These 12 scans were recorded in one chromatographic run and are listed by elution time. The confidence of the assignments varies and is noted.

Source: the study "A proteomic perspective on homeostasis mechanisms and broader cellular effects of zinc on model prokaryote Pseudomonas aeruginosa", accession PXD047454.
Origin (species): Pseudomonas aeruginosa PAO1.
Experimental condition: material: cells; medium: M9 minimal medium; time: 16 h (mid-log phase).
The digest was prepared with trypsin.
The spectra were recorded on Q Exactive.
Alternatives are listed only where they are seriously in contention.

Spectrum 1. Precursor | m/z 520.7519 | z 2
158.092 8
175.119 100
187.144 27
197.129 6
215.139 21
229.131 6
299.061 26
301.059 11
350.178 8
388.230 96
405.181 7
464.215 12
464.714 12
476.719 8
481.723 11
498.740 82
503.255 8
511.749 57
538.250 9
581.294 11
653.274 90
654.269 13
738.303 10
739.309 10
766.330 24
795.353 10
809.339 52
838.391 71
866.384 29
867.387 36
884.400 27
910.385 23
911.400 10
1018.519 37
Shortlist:
#1 LTATEDAAAR with a sodium ion in place of a proton (+21.982 Da) (unlocalised) | 90%
Protein: Major outer membrane lipoprotein (oprI, P11221); Precursor neutral mass: 1039.489 Da
Explained peaks:
mz,ion
175.119,y1
388.230,y4
503.255,y5
654.269,y6
464.215,y9^2+
215.139,b2
538.250,b5
653.274,b6
795.353,b8
866.384,b9
158.092,y1-NH3
229.131,y2-NH3
738.303,y7-NH3
809.339,y8-NH3
405.181,y8-NH3^2+
910.385,y9-NH3
197.129,b2-H2O
187.144,a2
838.391,a9
511.749,precursor-H2O^2+
464.714,y9^2+ isotope

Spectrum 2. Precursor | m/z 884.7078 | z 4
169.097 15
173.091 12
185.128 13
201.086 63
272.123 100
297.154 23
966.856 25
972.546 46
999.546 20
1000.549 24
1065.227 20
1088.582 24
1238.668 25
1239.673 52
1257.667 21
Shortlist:
#1 AEAAPAQPEAPKAEAPAPAPSESKPAAPAAASVQDIK picked at isotope +1 | 60%
Precursor neutral mass: 3534.802 Da (M+1 peak)
Explained peaks:
mz,ion
999.546,y10
1238.668,y13
201.086,b2
272.123,b3
173.091,a2
169.097,AP internal
297.154,PAQ internal
1000.549,y10 isotope
1239.673,y13 isotope

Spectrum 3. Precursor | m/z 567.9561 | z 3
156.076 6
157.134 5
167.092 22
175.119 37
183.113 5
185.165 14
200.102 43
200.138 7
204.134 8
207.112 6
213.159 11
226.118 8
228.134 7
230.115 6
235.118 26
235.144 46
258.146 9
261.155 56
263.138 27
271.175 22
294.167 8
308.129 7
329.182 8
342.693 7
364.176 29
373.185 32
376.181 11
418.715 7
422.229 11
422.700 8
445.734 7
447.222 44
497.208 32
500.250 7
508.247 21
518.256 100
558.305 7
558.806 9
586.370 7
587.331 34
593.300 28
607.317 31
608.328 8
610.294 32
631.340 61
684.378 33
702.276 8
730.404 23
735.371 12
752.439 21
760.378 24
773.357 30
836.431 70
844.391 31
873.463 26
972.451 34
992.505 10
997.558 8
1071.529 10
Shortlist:
#1 SSQH[Carbamidomethyl]IYAQVIAADGGK | 70%
#2 [Carbamidomethyl]-SSQHIYAQVIAADGGK | 5%
The doubt is over which residue is modified.
Precursor neutral mass: 1700.846 Da
Explained peaks (best match):
mz,ion
204.134,y2
261.155,y3
376.181,y4
447.222,y5
518.256,y6
631.340,y7
730.404,y8
497.208,b4
610.294,b5
773.357,b6
844.391,b7
422.700,b7^2+
972.451,b8
1071.529,b9
500.250,y6-H2O

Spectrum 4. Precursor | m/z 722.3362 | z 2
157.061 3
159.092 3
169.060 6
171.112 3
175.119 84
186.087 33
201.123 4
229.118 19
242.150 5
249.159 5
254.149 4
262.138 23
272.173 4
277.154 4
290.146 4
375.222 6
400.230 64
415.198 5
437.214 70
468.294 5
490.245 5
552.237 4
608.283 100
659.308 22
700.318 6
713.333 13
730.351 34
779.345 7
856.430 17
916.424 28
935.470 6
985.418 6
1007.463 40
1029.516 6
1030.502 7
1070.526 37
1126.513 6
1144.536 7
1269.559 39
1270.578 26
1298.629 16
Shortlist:
#1 LDVATGEAIDFDR, carrying a sodium ion in place of a proton (+21.982 Da) at an undetermined site | 75%
Precursor neutral mass: 1442.658 Da
Explained peaks:
mz,ion
175.119,y1
290.146,y2
437.214,y3
552.237,y4
608.283,y11^2+
229.118,b2
779.345,b8
1007.463,b10
1269.559,b12
201.123,a2
713.333,precursor-H2O^2+
171.112,VA internal

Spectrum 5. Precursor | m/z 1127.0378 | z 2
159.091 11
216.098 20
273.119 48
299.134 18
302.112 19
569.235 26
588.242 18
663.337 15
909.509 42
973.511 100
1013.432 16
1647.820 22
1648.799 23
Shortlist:
#1 TNGAFDPTTMGSVPNVGLM[Oxidation]AQK picked at isotope +1 | 60%
Precursor neutral mass: 2252.061 Da (M+1 peak)
Explained peaks:
mz,ion
663.337,y6
973.511,y9
216.098,b2
273.119,b3
588.242,b6-H2O

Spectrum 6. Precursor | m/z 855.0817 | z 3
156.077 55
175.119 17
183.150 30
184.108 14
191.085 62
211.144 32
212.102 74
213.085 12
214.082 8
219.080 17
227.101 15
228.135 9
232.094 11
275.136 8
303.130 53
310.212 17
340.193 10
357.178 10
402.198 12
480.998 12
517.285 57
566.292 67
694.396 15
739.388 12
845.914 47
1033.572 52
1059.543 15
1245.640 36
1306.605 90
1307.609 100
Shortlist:
#1 M[Oxidation]APNPIVFAC[Carbamidomethyl]SNPDPEIKPELAH | 90%
Elemental formula: C113H175N29O35S2; Calculated mass: 2562.2247 Da; Protein: NADP-dependent malic enzyme (PA5046, Q9HUD3); Precursor neutral mass: 2562.223 Da; Termini: one end was not made by the enzyme; Order not shown by the fragments: M1-A2, P3-V7, F8-N12, P13-D14, P15-I17, P19-E20, L21-A22
Explained peaks:
mz,ion
156.077,y1
340.193,y3
566.292,y5
694.396,y6
1033.572,y9
517.285,y9^2+
1245.640,y11
219.080,b2
739.388,b7
191.085,a2
310.212,PIV internal

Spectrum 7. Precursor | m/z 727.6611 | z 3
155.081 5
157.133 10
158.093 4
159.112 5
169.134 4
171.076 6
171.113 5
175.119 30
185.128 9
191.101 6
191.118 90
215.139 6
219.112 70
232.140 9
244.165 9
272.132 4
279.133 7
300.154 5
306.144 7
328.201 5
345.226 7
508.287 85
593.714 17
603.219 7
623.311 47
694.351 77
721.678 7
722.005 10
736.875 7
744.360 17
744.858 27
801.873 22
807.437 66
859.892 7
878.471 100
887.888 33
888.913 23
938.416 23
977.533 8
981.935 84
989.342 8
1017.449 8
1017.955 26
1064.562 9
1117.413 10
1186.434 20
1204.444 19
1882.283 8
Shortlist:
#1 FASTGDDSGEQSVALADYIGR with a sodium ion in place of a proton (+21.982 Da); the site is not settled | 90%
Protein: Chaperone protein HtpG (htpG, Q9I3C5); Precursor neutral mass: 2179.961 Da
Explained peaks:
mz,ion
175.119,y1
232.140,y2
345.226,y3
508.287,y4
623.311,y5
694.351,y6
807.437,y7
878.471,y8
977.533,y9
1064.562,y10
744.360,y14^2+
801.873,y15^2+
887.888,y17^2+
938.416,y18^2+
981.935,y19^2+
1017.449,y20^2+
219.112,b2
306.144,b3
989.342,b10
1117.413,b11
1204.444,b12
158.093,y1-NH3
328.201,y3-NH3
1186.434,b12-H2O
191.118,a2
157.133,AL-CO internal
171.113,VA internal
185.128,AL internal
300.154,LAD internal
744.858,y14^2+ isotope

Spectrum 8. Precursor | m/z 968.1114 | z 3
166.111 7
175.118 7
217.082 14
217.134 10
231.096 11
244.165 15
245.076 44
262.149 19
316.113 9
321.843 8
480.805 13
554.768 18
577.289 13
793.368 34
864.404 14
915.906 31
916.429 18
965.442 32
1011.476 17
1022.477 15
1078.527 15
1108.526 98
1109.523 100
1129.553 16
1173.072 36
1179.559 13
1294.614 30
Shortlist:
#1 DEADQSTLLVAQATEEAPFASESVESR + a sodium ion in place of a proton (+21.982 Da) (site open) | 90%
Protein: Ribonuclease E (rne, Q9HZM8); Precursor neutral mass: 2901.312 Da
Explained peaks:
mz,ion
175.118,y1
262.149,y2
577.289,y5
793.368,y7
864.404,y8
1011.476,y9
1108.526,y10
554.768,y10^2+
1179.559,y11
915.906,y17^2+
965.442,y18^2+
1078.527,y20^2+
245.076,b2
316.113,b3
217.082,a2
1109.523,y10 isotope

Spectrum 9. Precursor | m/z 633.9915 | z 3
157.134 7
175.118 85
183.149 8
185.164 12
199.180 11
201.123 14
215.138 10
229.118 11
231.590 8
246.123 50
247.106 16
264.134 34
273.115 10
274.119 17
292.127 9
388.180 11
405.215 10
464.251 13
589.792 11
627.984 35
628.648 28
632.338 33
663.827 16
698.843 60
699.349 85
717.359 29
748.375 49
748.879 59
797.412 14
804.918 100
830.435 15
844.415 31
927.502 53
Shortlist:
#1 QYLVAFAQLPDAASLDR plus a sodium ion in place of a proton (+21.982 Da), site not determined | 30%
Precursor neutral mass: 1898.953 Da
Explained peaks:
mz,ion
175.118,y1
632.338,y6
589.792,y11^2+
698.843,y13^2+
748.375,y14^2+
804.918,y15^2+
292.127,b2
405.215,b3
273.115,y2-NH3
274.119,b2-H2O
388.180,b3-NH3
264.134,a2
627.984,precursor-H2O^3+
201.123,SL internal
229.118,LD internal
699.349,y13^2+ isotope
748.879,y14^2+ isotope

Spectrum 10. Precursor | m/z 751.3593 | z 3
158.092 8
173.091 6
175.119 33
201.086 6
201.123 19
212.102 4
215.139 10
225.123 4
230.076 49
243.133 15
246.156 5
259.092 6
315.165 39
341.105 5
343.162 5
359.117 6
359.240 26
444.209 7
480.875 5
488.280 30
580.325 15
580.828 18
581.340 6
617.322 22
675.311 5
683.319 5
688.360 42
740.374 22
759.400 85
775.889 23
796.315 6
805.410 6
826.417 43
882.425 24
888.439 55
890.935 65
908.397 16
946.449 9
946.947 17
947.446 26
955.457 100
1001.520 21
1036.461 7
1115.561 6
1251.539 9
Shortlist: not identified
Precursor neutral mass: 2251.056 Da

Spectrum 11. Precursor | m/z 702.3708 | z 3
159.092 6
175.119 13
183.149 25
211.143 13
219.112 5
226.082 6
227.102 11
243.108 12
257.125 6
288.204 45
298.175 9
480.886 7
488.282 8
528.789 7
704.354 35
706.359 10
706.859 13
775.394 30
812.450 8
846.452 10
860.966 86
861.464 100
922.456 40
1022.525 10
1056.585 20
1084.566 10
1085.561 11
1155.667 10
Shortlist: no peptide assigned
Precursor neutral mass: 2104.091 Da

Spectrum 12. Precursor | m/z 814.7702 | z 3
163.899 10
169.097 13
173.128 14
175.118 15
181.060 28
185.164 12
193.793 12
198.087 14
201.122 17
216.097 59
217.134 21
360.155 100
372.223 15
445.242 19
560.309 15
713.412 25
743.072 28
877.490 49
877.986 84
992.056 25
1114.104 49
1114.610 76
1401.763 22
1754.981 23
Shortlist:
#1 SQPFDLPALASSLADKSPQDILK picked at isotope +1 | 60%
Precursor neutral mass: 2441.289 Da (M+1 peak)
Explained peaks:
mz,ion
713.412,y6
1114.610,y10
1401.763,y13
877.490,y17^2+
216.097,b2
198.087,b2-H2O
360.155,PFD internal
877.986,y17^2+ isotope